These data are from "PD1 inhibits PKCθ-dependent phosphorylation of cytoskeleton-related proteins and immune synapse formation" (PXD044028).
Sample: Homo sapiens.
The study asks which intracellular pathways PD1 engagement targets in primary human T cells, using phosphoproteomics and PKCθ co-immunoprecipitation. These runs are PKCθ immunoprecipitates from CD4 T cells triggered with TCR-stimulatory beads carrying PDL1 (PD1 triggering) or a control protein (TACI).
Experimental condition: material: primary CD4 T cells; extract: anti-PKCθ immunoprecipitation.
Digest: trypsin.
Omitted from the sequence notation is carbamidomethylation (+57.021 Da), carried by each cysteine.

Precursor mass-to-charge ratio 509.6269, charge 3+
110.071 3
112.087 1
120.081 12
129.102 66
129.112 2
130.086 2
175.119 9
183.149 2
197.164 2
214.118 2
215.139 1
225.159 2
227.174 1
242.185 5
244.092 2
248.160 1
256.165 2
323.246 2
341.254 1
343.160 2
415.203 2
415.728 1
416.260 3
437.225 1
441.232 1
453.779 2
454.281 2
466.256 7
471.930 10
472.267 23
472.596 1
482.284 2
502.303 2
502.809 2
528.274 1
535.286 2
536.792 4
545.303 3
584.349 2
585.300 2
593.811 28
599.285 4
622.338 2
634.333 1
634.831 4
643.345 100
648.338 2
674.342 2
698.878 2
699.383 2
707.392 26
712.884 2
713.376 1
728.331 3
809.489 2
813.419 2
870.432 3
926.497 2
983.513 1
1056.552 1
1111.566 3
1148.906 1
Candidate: LKVNELREELQR
Confidence: confident
Modifications: none
Elemental formula: C65H115N21O21
Calculated mass: 1525.8576 Da
Error: +0.8 ppm
Share of listed intensity explained: 63%
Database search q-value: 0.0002
Protein match: Heterogeneous nuclear ribonucleoprotein U-like protein 1 (HNRNPUL1, Q9BUJ2)
Position in protein: 6-17
Order not fixed by the main ion series: L10-Q11
Peak annotations: y(10)++ = 643.345 | y(9)++ = 593.811 | y(11)++ = 707.392 | y(7)++ = 472.267 | y(11)+++ = 471.930 | y(1) = 175.119 | b(2) = 242.185 | y(8)++ = 536.792 | y(10)-NH3++ = 634.831 | y(3) = 416.260 | y(4) = 545.303 | y(9)-NH3++ = 585.300 | y(5) = 674.342 | y(11)-NH3++ isotope = 699.383 | y(6)-NH3 = 813.419 | int(VN) = 214.118 | y(7)-NH3 = 926.497 | y(11)-NH3++ = 698.878 | imm R = 129.112 | int(VNE) = 343.160 | int(NE) = 244.092 | b(2)-NH3 = 225.159 | b(3)-H2O = 323.246 | imm R-NH3 = 112.087 | b(3) = 341.254 | y(4)-NH3 = 528.274 | y(6)++ = 415.728 | y(10)-H2O++ = 634.333